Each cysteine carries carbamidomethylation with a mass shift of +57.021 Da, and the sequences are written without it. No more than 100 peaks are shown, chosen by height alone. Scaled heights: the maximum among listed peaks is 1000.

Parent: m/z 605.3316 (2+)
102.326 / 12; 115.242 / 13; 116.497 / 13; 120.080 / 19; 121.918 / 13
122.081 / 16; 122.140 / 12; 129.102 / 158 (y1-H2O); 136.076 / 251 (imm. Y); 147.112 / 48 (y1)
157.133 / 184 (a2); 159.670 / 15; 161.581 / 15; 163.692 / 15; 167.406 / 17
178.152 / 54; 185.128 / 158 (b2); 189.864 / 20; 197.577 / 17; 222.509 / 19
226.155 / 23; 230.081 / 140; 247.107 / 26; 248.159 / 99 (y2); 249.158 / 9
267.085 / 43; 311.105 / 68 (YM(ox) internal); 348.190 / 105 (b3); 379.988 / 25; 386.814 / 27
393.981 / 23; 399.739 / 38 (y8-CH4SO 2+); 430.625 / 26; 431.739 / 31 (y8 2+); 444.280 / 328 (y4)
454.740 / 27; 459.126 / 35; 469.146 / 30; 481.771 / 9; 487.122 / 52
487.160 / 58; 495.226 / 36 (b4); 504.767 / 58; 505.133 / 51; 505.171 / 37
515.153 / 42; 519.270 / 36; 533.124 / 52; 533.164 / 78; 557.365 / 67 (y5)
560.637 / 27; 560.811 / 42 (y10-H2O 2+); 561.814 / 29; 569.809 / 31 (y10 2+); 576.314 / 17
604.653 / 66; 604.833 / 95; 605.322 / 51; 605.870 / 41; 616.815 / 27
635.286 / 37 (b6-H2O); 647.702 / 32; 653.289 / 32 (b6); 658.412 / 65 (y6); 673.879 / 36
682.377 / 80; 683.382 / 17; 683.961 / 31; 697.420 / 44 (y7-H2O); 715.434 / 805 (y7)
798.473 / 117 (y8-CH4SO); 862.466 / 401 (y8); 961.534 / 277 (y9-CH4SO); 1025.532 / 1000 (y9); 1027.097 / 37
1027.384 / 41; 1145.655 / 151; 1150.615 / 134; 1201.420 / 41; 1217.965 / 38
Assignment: ALYM(ox)GTLPVTK
Certainty: very high
Close rivals: none in contention
Error: +1.0 ppm
Share of listed intensity explained: 67%
Bond coverage: 9 of 10
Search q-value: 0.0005
Protein: Amyloid-beta A4 precursor protein-binding family B member 3 (APBB3, O95704)

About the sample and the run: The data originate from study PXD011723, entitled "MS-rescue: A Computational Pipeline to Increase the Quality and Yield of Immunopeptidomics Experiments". This one is from Homo sapiens. Immunopeptidomics of the Jurkat T-cell leukemia line, in which HLA class I peptides were isolated after cell lysis with different detergents at concentrations above or below their critical micelle concentration. The data serve to test a computational pipeline that refines peptide-spectrum assignment using the HLA allele binding specificities of the cell line. Sample conditions: strain: Jurkat; material: cells; health: T-cell acute lymphoblastic leukemia; treatment: lysis with Triton X-100; dose: 0.113% (w/v); detergent concentration: high relative to critical micelle concentration; extract: HLA class I immunoprecipitation (W6/32); fraction: pooled odd fractions. Peptides analyzed as is, no protease digest. Instrument = Orbitrap Fusion Lumos.